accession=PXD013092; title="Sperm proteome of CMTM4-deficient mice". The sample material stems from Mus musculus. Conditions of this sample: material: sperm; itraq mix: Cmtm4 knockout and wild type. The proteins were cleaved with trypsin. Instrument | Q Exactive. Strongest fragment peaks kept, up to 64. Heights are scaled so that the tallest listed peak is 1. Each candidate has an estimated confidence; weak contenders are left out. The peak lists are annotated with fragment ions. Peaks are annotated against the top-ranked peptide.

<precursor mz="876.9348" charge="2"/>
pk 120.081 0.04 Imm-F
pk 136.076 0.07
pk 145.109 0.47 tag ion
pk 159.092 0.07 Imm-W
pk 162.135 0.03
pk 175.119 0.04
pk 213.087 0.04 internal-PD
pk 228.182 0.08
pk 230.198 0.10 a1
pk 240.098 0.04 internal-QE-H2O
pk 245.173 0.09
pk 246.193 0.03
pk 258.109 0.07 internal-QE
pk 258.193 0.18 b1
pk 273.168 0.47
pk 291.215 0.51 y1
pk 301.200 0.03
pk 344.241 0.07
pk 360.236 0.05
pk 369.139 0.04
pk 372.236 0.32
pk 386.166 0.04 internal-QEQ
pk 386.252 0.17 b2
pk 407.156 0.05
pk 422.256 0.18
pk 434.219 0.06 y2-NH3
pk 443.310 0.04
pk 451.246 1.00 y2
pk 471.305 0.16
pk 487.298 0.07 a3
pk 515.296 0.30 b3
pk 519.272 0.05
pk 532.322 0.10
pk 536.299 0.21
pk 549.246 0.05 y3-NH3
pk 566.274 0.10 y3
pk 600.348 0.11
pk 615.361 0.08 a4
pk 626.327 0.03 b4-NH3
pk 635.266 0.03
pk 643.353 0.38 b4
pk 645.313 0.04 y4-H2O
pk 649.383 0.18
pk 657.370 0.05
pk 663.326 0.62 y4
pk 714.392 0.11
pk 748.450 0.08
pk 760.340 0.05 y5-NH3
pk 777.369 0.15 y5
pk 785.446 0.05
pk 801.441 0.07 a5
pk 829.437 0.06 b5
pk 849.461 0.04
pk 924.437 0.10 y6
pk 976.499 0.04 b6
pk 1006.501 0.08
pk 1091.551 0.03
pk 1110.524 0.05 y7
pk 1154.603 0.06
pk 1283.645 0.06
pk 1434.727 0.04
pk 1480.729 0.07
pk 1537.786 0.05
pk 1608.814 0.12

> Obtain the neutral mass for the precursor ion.
First m/z − 1.00728, then × 2: 1751.855 Da.

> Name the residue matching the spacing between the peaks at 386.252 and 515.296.
Spacing 129.044 -> glutamate (E), residue mass 129.043.

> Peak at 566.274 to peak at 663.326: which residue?
The interval measures 97.052 and matches proline (P), residue mass 97.053.

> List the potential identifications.
[+144.1021]-LQEQWFNPDC[+57.0215]K[+144.1021] - confident, 99%

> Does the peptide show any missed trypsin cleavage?
The peptide contains none.